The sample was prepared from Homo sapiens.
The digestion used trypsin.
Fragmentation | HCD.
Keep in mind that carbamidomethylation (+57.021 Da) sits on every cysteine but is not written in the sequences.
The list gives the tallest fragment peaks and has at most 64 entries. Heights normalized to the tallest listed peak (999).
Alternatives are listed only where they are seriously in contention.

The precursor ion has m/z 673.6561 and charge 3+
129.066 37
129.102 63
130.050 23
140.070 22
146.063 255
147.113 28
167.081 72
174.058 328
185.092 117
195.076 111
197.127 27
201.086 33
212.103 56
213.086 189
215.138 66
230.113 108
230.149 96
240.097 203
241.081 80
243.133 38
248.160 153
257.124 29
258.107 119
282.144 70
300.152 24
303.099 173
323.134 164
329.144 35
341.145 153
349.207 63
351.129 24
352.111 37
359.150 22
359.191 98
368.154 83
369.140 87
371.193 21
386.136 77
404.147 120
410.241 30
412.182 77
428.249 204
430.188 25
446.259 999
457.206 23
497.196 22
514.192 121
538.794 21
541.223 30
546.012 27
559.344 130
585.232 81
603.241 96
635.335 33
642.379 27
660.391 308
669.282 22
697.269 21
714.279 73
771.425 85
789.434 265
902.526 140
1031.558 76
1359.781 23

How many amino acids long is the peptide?
Residues: 17.

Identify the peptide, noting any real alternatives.
[Acetyl]-METQAEQQELETLPTTK
Conf.: 99%
Other contenders: none in contention

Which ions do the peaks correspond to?
| m/z | ion |
|---|---|
| 129.102 | y1-H2O |
| 146.063 | a1 |
| 147.113 | y1 |
| 174.058 | b1 |
| 197.127 | internal-TL-H2O |
| 201.086 | internal-AE |
| 212.103 | internal-TQ-H2O |
| 215.138 | internal-TL |
| 230.113 | internal-TQ |
| 230.149 | y2-H2O |
| 240.097 | internal-EQ-H2O |
| 243.133 | internal-EL |
| 248.160 | y2 |
| 257.124 | internal-QQ |
| 258.107 | internal-EQ |
| 303.099 | b2 |
| 329.144 | internal-QAE |
| 349.207 | y3 |
| 371.193 | internal-QEL |
| 386.136 | b3-H2O |
| 404.147 | b3 |
| 428.249 | y4-H2O |
| 446.259 | y4 |
| 457.206 | internal-QAEQ |
| 514.192 | b4-H2O |
| 559.344 | y5 |
| 585.232 | b5-H2O |
| 603.241 | b5 |
| 635.335 | y11-H2O²⁺ |
| 642.379 | y6-H2O |
| 660.391 | y6 |
| 714.279 | b6-H2O |
| 771.425 | y7-H2O |
| 789.434 | y7 |
| 902.526 | y8 |
| 1031.558 | y9 |

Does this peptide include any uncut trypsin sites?
Missed sites: 0.

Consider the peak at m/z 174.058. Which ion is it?
For m/z 174.058, the assignment is b1: the first residue (M), charge 1+.